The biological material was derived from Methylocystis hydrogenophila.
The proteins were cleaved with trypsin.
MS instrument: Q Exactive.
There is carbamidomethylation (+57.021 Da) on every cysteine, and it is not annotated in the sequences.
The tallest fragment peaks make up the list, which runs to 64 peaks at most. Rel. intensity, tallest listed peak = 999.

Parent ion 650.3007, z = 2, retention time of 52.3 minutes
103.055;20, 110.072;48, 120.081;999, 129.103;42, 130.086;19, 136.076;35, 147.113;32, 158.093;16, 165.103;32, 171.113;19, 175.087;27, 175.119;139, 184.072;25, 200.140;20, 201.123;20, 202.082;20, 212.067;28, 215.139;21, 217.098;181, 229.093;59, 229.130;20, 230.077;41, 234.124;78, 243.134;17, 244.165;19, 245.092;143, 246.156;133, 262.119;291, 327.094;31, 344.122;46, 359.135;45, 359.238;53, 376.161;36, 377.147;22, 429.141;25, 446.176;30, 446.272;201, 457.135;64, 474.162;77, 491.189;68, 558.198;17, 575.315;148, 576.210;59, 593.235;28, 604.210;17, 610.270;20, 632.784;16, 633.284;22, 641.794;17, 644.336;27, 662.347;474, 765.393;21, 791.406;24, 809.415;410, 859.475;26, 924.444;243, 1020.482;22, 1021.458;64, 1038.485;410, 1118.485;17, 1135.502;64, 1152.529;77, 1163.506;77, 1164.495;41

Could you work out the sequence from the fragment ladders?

The precursor at m/z 650.3007, charge 2+, has a neutral mass of 1298.587 Da.

Reading the y ions from the C-terminus, with water plus a proton (19.018) as the start:
y1 175.119: +156.101 = R
y2 246.156: +71.037 = A
y3 359.238: +113.082 = L/I
y4 446.272: +87.034 = S
y5 575.315: +129.043 = E
y6 662.347: +87.032 = S
y7 809.415: +147.068 = F
y8 924.444: +115.029 = D
y9 1038.485: +114.041 = N
y10 1152.529: +114.044 = N
The gap from the last y ion to the whole peptide (MH+) is 147.07, which corresponds to F

b series read N-terminus first; origin at a proton (1.007):
b2 262.119: +261.112 = possibly F + N (order not shown)
b3 376.161: +114.042 = N
b4 491.189: +115.028 = D

The matched sequence, FNNDFSESIAR, has a theoretical mass of 1298.589 Da. These steps cannot tell L from I.

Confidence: very strong
Peak identities:
imm F	120.081
y6	662.347
y9	1038.485
y7	809.415
b2	262.119
y8	924.444
y4	446.272
y5	575.315
b2-NH3	245.092
y1	175.119
y2	246.156
a2	234.124
b4-NH3	474.162
y10	1152.529
b4	491.189
y10-NH3	1135.502
y9-NH3	1021.458
internal NN	229.093
y3	359.238
internal NND	344.122
b3-NH3	359.135
internal ND	230.077
b3	376.161
y6-H2O	644.336
y7-H2O	791.406
internal NDF	377.147
y9-H2O	1020.482
internal SI	201.123
y2-NH3	229.130
internal ND-CO	202.082
parent-NH3++	641.794
y1-NH3	158.093